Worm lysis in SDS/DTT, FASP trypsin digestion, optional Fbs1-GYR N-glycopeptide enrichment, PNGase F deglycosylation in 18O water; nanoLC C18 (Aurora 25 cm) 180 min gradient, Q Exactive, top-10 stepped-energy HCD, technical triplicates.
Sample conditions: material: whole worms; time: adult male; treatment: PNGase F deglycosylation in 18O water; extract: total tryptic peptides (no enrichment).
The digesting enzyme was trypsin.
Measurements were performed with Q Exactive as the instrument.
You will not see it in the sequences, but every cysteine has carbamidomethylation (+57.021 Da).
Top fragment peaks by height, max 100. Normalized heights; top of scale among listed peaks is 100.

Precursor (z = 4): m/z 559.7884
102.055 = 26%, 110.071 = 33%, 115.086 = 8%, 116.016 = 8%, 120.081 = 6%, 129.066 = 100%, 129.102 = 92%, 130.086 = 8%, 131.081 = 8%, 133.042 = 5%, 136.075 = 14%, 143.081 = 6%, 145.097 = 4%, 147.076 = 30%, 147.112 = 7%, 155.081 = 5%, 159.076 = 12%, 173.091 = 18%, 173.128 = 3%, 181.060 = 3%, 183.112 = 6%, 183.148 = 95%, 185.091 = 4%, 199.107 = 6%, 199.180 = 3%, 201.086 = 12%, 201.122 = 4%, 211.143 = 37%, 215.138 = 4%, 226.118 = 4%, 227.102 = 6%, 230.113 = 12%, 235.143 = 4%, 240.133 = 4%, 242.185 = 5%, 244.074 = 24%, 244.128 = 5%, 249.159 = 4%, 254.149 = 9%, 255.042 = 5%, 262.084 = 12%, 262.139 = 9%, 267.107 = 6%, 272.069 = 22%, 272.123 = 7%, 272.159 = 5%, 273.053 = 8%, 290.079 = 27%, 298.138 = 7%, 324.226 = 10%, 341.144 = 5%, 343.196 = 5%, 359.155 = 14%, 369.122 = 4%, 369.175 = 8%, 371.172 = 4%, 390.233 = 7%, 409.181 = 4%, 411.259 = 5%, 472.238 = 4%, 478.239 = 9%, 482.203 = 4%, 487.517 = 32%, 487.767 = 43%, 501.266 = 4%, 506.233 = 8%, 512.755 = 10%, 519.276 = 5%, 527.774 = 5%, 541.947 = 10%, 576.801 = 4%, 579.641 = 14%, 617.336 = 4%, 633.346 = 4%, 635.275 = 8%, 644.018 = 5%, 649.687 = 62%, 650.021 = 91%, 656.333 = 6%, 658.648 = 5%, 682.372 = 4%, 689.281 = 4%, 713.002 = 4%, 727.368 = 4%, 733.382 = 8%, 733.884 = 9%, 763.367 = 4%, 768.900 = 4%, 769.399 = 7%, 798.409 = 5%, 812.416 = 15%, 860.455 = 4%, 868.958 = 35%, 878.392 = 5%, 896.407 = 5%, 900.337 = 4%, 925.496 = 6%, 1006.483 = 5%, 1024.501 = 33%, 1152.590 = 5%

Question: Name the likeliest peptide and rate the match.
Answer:
* ECPILSAAEIKPEAAHEKDK	0.99

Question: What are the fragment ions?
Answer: a1 at 102.055; H immonium at 110.071; y1-H2O at 129.102; y1-NH3 at 130.086; C(cam) immonium at 133.042; y1 at 147.112; int(SAA) at 230.113; y2-H2O at 244.128; int(LSA-H2O) at 254.149; a2 at 262.084; y2 at 262.139; b2-H2O at 272.069; int(AAE) at 272.123; int(LSA) at 272.159; b2 at 290.079; int(PEA) at 298.138; int(PIL) at 324.226; int(LSAA) at 343.196; int(SAAE) at 359.155; b3-H2O at 369.122; int(PEAA) at 369.175; int(CPI) at 371.172; y3 at 390.233; int(EAAH) at 409.181; int(PILS) at 411.259; b4-H2O at 482.203; y18++++ at 487.517; y18++++ iso1 at 487.767; y4-H2O at 501.266; int(PEAAH) at 506.233; y9++ at 512.755; y4 at 519.276; y15+++ at 541.947; y10++ at 576.801; y16+++ at 579.641; y17+++ at 617.336; y11++ at 633.346; int(PEAAHE) at 635.275; y18+++ at 649.687; y18+++ iso1 at 650.021; y5 at 656.333; y6 at 727.368; y13++ at 733.382; y13++ iso1 at 733.884; y14++ at 768.900; y14++ iso1 at 769.399; y7 at 798.409; y15++ at 812.416; y16++ at 868.958; y17++ at 925.496; y9-H2O at 1006.483; y9 at 1024.501; y10 at 1152.590